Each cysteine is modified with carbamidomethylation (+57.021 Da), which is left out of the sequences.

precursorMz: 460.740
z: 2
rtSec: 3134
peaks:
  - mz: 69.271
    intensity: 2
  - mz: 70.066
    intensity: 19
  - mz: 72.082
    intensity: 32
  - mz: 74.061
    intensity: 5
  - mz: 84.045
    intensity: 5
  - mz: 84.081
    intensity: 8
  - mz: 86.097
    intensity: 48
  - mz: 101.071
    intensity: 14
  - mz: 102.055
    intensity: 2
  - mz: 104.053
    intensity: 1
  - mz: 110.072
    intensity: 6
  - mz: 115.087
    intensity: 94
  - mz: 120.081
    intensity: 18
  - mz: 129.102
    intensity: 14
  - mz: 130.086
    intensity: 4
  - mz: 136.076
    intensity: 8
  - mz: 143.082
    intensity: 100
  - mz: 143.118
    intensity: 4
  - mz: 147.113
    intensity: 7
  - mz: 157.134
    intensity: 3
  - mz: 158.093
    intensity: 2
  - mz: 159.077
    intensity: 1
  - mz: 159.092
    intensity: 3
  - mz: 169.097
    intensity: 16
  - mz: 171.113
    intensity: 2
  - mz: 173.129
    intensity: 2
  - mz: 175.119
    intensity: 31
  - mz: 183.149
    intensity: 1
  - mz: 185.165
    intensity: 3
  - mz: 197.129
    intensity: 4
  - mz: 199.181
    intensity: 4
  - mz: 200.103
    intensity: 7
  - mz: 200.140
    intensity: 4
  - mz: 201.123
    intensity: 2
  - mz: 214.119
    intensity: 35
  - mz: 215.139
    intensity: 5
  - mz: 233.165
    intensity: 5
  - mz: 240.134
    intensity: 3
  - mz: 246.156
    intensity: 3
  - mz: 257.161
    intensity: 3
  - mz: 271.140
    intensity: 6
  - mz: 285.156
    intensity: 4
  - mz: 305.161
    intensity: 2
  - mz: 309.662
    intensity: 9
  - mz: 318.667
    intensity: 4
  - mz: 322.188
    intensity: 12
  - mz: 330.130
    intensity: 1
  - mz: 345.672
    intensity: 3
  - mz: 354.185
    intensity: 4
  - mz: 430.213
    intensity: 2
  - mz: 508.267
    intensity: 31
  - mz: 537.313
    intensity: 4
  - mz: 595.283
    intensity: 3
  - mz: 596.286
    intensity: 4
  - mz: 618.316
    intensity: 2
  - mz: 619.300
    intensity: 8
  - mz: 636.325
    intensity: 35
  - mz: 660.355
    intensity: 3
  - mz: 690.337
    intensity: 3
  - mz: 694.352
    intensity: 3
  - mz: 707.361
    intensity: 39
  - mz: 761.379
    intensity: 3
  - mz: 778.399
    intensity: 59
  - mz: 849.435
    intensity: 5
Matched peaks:
84.045 → immonium Q-NH3
101.071 → immonium Q
115.087 → a2
120.081 → immonium F
143.082 → b2
158.093 → y1-NH3
159.092 → immonium W
175.119 → y1
200.103 → internal AQ
214.119 → b3
257.161 → a4
271.140 → internal AAQ
285.156 → b4
305.161 → y2-NH3
318.667 → y4++
322.188 → y2
345.672 → y5-NH3++
354.185 → y5++
508.267 → y3
618.316 → y4-H2O
619.300 → y4-NH3
636.325 → y4
690.337 → y5-NH3
707.361 → y5
761.379 → y6-NH3
778.399 → y6
849.435 → y7
Suggested sequence: AAAAQWFR, 0.99
Monoisotopic mass: 919.4664 Da | Matched intensity: 68% | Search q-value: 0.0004 | Observed mass: 919.465 Da

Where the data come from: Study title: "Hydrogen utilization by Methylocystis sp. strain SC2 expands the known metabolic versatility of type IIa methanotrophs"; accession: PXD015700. Species sampled: Methylocystis hydrogenophila. Experimental condition: strain: SC2; material: cells. Digest: trypsin. Spectra from Q Exactive.